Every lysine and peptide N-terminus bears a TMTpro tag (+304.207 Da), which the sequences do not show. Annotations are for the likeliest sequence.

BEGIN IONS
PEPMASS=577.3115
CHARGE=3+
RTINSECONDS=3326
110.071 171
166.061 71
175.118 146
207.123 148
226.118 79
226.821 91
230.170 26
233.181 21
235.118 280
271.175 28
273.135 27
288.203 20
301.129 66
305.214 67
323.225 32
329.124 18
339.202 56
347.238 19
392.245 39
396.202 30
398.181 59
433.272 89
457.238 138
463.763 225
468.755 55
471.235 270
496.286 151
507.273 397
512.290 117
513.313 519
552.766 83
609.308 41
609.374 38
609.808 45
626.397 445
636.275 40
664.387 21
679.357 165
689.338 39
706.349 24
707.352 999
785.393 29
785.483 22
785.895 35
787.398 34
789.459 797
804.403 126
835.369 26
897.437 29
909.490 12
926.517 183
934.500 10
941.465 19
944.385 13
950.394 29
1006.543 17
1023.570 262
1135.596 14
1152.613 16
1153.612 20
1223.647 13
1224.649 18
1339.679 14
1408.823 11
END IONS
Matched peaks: y1 +R = 175.118; y2 +L = 288.203; y4 +PQ = 513.313; y5 +L = 626.397; y6 +Y = 789.459; y7 +H = 926.517; y7++ = 463.763; y8 +P = 1023.570; y8++ = 512.290; y9 +E = 1152.613; y10 +A = 1223.647; b1 +S = 392.245; b2 +D = 507.273; b4 +AE = 707.352; b5 +P = 804.403; b6 +H = 941.465; b6++ = 471.235; b7++ +Y = 552.766; b8++ +L = 609.308; y2-NH3 = 271.175; y4-NH3 = 496.286; y5-NH3 = 609.374; y7-NH3 = 909.490; y8-NH3 = 1006.543; y9-NH3 = 1135.596; b4-H2O = 689.338; a4 = 679.357; PH-CO internal = 207.123; PQ internal = 226.118; PH internal = 235.118; HY-CO internal = 273.135; HY internal = 301.129; LPQ internal = 339.202; PHY internal = 398.181; imm(H) = 110.071; whole tag = 305.214; b8++ isotope = 609.808; y9 isotope = 1153.612; y10 isotope = 1224.649
Match: SDAEPHYLPQLR
Est. probability: 99%
Calculated monoisotopic mass: 1728.9120 Da; Explained intensity: 87%; Cleavages seen: 10 of 11; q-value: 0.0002

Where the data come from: The peptides result from digestion with trypsin. MS used: Orbitrap Fusion Lumos.